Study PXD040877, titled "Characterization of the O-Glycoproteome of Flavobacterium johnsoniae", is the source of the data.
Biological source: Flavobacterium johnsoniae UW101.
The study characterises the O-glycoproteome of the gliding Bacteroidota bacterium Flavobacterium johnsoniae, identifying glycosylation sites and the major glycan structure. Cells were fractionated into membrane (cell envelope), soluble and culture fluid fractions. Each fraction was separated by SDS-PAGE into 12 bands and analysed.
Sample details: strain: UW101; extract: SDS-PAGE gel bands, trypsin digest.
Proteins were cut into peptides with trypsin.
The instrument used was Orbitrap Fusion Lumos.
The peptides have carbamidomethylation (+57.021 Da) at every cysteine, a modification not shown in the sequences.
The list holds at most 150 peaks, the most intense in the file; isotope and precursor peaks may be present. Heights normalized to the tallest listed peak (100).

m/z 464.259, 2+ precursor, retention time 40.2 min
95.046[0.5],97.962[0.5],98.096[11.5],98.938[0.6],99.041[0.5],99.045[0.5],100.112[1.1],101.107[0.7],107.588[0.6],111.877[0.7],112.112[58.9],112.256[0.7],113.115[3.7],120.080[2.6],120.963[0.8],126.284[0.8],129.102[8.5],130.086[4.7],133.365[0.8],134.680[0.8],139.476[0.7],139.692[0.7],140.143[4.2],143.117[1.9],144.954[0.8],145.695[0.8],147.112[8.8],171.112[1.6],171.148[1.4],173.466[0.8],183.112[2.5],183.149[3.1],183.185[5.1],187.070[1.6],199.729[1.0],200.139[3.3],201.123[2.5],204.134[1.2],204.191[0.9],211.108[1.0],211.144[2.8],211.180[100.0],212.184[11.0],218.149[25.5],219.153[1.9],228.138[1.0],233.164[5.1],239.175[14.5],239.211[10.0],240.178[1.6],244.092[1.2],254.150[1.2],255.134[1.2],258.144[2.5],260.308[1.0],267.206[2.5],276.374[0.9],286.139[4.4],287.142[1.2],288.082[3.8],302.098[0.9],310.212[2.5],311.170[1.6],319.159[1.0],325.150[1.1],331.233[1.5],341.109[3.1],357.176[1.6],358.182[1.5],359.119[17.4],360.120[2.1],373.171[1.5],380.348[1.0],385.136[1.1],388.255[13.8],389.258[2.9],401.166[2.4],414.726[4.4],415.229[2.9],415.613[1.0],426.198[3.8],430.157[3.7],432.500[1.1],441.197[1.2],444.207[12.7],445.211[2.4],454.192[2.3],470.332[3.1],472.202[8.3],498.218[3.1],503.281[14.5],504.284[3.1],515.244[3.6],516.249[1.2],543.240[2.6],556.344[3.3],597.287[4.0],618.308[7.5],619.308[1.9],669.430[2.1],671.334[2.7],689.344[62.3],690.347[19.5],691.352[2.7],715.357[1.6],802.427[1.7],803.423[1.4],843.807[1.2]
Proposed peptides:
#1 [Delta:H(2)C(2)]-VIADDGIAK (85%)
#2 other (15%)
PTMs: an acetaldehyde adduct on the N-terminus
Theoretical neutral mass: 926.5073 Da
Backbone bonds with an ion: 8 of 8
Protein: ATP synthase subunit alpha (atpA, A5FL34)
Order not shown by the fragments: none
Annotated peaks: y1 at 147.112; y2 at 218.149; y3 at 331.233; y4 at 388.255; y5 at 503.281; y6 at 618.308; y7 at 689.344; y8 at 802.427; b2 at 239.175; b3 at 310.212; b6 at 597.287; y1-H2O at 129.102; y1-NH3 at 130.086; y2-H2O at 200.139; y2-NH3 at 201.123; y7-H2O at 671.334; a1 at 98.096; a2 at 211.180; internal GI-CO at 143.117; internal GI at 171.112; internal AD at 187.070; internal DGI at 286.139; internal DDG at 288.082; internal ADD at 302.098; internal DGIA at 357.176; internal ADDG at 359.119; internal DDGI at 401.166; imm K at 101.107; a2 13C at 212.184; y2 13C at 219.153; b2 13C at 240.178; internal DGI 13C at 287.142; internal ADDG 13C at 360.120; y4 13C at 389.258; y5 13C at 504.284; y6 13C at 619.308; y7 13C at 690.347; y7 13C2 at 691.352